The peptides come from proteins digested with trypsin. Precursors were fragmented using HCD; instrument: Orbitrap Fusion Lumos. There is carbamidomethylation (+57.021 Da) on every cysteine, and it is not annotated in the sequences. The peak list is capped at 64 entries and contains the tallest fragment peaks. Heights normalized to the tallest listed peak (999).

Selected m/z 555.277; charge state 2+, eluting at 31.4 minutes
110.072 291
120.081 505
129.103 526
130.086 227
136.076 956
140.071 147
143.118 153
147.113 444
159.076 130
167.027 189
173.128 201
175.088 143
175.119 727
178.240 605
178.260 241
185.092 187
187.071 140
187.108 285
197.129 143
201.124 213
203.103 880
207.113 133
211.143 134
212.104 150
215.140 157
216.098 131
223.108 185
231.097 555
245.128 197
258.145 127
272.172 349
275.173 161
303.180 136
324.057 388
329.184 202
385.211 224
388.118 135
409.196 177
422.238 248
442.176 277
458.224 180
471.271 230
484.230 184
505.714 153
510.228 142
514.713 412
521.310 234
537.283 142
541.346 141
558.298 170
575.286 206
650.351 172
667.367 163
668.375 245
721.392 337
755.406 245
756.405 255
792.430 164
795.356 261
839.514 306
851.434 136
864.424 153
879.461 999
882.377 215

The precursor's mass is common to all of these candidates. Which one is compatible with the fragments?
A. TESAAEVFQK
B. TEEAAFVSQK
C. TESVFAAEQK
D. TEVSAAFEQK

Best fit: A

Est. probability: 99%
Explained peaks: y1 (147.113), y2 (275.173), y3 (422.238), y4 (521.310), y5 (650.351), y6 (721.392), y7 (792.430), y8 (879.461), b2 (231.097), y1-H2O (129.103), y1-NH3 (130.086), y2-NH3 (258.145), a2 (203.103), imm. F (120.081)